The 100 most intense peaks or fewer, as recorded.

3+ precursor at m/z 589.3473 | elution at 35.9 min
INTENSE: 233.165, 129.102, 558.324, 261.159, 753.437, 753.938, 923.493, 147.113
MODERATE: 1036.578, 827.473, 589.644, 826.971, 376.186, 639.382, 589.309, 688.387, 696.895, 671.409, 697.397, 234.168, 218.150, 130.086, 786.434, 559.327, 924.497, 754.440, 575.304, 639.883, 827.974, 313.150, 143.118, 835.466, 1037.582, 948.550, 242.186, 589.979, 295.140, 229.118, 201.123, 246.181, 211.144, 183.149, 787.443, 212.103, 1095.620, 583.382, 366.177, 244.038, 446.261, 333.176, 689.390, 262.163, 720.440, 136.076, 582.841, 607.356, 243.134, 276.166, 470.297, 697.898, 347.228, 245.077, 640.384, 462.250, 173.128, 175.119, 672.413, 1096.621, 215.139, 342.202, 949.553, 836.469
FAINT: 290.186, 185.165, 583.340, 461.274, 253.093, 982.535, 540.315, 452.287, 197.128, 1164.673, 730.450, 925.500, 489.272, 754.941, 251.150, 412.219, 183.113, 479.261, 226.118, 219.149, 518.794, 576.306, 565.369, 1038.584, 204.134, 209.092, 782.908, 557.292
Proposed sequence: IFLDLKLHDIPNTVK
How sure: 0.99
Modifications: none | Chemical formula: C83H136N20O22 | Backbone bonds with an ion: 14 of 14 | Source protein: Orotidine 5'-phosphate decarboxylase (pyrF, C7GD17) | Organism: Roseburia intestinalis | Order taken from the database: none
Fragment ions: y1-H2O 129.102 | y1-NH3 130.086 | y1 147.113 | internal TV-CO 173.128 | internal TV-H2O 183.113 | internal IP-CO 183.149 | internal TV 201.123 | internal IP 211.144 | internal PN 212.103 | internal LD 229.118 | a2 233.165 | a2+i 234.168 | internal LK 242.186 | y2 246.181 | internal LH 251.150 | internal HD 253.093 | b2 261.159 | b2+i 262.163 | internal PNT-H2O 295.140 | internal PNT 313.150 | internal LDL 342.202 | y3 347.228 | internal LHD 366.177 | internal FLD 376.186 | internal PNTV 412.219 | y4 461.274 | y8(2+) 462.250 | internal LDLK 470.297 | internal LHDI 479.261 | b4 489.272 | y9(2+) 518.794 | y5-H2O 540.315 | y5 558.324 | y5+i 559.327 | y10(2+) 582.841 | y10(2+)+i 583.340 | y11(2+) 639.382 | y11(2+)+i 639.883 | y11(2+)+2i 640.384 | y6 671.409 | y6+i 672.413 | y12-NH3(2+) 688.387 | y12(2+) 696.895 | y12(2+)+i 697.397 | y12(2+)+2i 697.898 | b6 730.450 | y13(2+) 753.437 | y13(2+)+i 753.938 | y13(2+)+2i 754.440 | y13(2+)+3i 754.941 | y7 786.434 | y7+i 787.443 | y14(2+) 826.971 | y14(2+)+i 827.473 | y14(2+)+2i 827.974 | y8 923.493 | y8+i 924.497 | y8+2i 925.500 | y9 1036.578 | y9+i 1037.582 | y9+2i 1038.584 | b9 1095.620 | b9+i 1096.621 | y10 1164.673

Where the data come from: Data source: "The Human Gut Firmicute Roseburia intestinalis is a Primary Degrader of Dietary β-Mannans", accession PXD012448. Taxonomy: Roseburia intestinalis L1-82. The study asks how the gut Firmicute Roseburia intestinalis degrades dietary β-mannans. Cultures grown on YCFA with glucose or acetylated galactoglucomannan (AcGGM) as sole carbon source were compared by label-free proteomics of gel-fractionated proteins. Experimental condition: strain: L1-82; genome: PRJNA30005; medium: YCFA with 0.5% glucose; time: mid-exponential phase. The proteins underwent trypsin digestion. Mass spectrometer Q Exactive, fragmentation HCD.